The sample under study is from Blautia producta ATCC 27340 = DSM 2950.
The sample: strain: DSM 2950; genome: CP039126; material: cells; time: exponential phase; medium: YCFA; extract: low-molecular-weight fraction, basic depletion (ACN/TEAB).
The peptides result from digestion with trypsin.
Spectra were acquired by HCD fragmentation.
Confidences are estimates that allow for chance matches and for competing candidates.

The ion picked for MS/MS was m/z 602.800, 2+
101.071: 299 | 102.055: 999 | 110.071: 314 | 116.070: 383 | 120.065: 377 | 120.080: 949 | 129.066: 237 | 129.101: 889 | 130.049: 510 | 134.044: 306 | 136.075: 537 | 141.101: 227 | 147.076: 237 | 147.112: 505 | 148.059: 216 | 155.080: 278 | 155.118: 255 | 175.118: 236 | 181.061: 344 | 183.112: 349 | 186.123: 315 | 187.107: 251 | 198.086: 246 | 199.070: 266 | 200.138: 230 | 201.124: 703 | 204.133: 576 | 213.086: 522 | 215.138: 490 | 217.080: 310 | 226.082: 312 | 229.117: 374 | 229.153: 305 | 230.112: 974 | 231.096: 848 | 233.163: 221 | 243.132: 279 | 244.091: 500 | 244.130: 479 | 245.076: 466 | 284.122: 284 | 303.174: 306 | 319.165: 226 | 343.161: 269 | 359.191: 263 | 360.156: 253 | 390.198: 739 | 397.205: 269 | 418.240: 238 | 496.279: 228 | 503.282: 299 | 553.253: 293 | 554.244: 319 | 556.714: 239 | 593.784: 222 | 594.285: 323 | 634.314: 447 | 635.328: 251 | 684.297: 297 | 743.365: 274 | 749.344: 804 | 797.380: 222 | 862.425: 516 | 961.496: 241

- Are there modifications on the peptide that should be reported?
  No, none to report.

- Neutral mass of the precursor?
  1203.585 Da, calculated as (m/z − 1.00728) × 2.

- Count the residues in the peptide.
  A total of 11 residues.

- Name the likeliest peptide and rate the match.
  QDVLDMIADGK
Probability: 0.99
Other candidates: none

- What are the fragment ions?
  y1-H2O 129.10
y7 749.34
y4 390.20
y2 204.13
y8 862.43
y1 147.11
b2 244.09
y6 634.31
p-NH3^2 594.29
b5-NH3 554.24
y2-H2O 186.12
b2-H2O 226.08
a1 101.07
y5 503.28
b6-H2O 684.30
b5-H2O 553.25
b3 343.16
internal LDM 360.16
y2-NH3 187.11
y9 961.50
y3 319.17
p-H2O^2 593.78
b7-H2O 797.38